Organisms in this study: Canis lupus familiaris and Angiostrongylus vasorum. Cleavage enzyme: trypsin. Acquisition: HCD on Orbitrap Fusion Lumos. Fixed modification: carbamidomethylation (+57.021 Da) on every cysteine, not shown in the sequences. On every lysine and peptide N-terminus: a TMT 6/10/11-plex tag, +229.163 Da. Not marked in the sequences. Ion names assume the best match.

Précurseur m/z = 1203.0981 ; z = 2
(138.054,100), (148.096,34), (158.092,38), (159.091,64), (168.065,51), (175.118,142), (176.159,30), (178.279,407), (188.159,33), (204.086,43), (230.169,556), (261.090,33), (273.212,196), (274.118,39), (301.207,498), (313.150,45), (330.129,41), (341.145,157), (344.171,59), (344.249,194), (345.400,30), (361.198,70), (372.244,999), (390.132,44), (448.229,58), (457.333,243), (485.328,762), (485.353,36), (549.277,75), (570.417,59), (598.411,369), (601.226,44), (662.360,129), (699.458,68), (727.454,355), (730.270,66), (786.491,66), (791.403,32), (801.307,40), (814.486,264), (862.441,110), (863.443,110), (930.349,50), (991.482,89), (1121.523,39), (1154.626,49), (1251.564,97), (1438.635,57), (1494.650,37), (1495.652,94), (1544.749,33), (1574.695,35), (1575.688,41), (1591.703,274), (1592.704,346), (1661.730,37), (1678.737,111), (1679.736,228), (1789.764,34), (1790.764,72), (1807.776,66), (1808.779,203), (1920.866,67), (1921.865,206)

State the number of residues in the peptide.
Residue count: 20.

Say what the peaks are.
175.12 (y1 +R), 361.20 (y2 +W), 448.23 (y3 +S), 549.28 (y4 +T), 662.36 (y5 +L), 791.40 (y6 +E), 862.44 (y7 +A), 991.48 (y8 +E), 1251.56 (y10 +ME), 1494.65 (y13 +GGE), 1591.70 (y14 +P), 1678.74 (y15 +S), 1807.78 (y16 +E), 1920.87 (y17 +I), 301.21 (b1 +A), 372.24 (b2 +A), 485.33 (b3 +I), 598.41 (b4 +I), 727.45 (b5 +E), 814.49 (b6 +S), 1154.63 (b10), 158.09 (y1-NH3), 344.17 (y2-NH3), 1789.76 (y16-H2O), 1790.76 (y16-NH3), 273.21 (a1), 344.25 (a2), 457.33 (a3), 570.42 (a4), 699.46 (a5), 786.49 (a6), 261.09 (int(EM)), 274.12 (int(SW)), 330.13 (int(EEA)), 341.15 (int(PGGE)), 390.13 (int(EME)), 601.23 (int(PGGEME)), 159.09 (imm(W)), 230.17 (intact tag), 863.44 (y7 iso1), 1592.70 (y14 iso1)

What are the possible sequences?
AAIIESPGGEMEEAELTSWR, 99%

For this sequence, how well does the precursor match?
theoretical_mz=1203.0964; error=+1.4 ppm.